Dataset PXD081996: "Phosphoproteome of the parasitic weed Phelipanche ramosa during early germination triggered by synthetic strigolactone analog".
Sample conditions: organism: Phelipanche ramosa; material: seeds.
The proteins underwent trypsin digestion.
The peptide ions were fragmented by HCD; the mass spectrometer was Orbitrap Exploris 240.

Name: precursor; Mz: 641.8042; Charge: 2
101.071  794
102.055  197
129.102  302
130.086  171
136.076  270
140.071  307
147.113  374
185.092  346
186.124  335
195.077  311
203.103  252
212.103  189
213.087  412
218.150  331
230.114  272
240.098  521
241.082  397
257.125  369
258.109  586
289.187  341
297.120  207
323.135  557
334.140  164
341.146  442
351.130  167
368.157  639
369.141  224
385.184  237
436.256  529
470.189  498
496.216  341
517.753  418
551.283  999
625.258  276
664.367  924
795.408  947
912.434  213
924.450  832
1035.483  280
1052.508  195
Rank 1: ETQEMIDFAAK
Match confidence: 0.50
Alternative assignments: ETQEMLDFAAK [0.50]
Explained peaks under the best match: 101.071 = imm Q; 102.055 = a1; 129.102 = y1-18; 130.086 = y1-17; 147.113 = y1; 203.103 = a2; 212.103 = int TQ-18; 213.087 = b2-18; 218.150 = y2; 230.114 = int TQ; 240.098 = int QE-18; 258.109 = int QE; 289.187 = y3; 334.140 = int DFA; 341.146 = b3-18; 436.256 = y4; 470.189 = b4-18; 517.753 = y9-18^2; 551.283 = y5; 664.367 = y6; 795.408 = y7; 924.450 = y8; 1035.483 = y9-17; 1052.508 = y9